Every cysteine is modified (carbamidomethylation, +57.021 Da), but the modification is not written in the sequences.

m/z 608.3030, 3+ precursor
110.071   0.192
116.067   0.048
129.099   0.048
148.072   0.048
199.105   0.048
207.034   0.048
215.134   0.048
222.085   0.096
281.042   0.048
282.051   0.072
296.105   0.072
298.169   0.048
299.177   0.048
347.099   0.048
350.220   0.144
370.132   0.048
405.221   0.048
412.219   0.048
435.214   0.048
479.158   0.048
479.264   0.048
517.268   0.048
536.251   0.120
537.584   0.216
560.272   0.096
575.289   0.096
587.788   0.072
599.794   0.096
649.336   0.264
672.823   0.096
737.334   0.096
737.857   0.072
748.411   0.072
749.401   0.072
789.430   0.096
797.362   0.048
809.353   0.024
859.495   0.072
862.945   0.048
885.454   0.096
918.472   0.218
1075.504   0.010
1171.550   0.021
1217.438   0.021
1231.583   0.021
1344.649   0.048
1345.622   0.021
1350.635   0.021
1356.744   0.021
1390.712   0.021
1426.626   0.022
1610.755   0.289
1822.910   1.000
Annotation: 536.251 (y(4)); 649.336 (y(5) +L); 748.411 (y(6) +V); 885.454 (y(7) +H); 1344.649 (y(11)); 672.823 (y(11)^2); 737.334 (y(12)^2 +E); 1610.755 (y(13) +H); 537.584 (y(13)^3); 350.220 (b(3) +VLH); 479.264 (b(4) +E); 1075.504 (b(9)); 587.788 (b(10)^2 +V); 797.362 (y(13)-NH3^2); 1822.910 (precursor); 110.071 (immonium H)
Peptide: VLHELCGEHVLTMER
Match confidence: 0.99
Alternatives: none close
Modified residues: only the fixed ones | Calculated mass: 1821.8866 Da | Cleavages seen: 7 of 14 | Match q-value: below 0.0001 | Neutral mass: 1821.887 Da | Order taken from the database: V1-L2, L5-E8, T12-R15

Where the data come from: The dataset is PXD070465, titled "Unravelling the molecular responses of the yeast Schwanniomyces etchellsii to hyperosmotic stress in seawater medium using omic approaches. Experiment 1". Digestion was done with trypsin. Analysis was carried out on TripleTOF 6600+.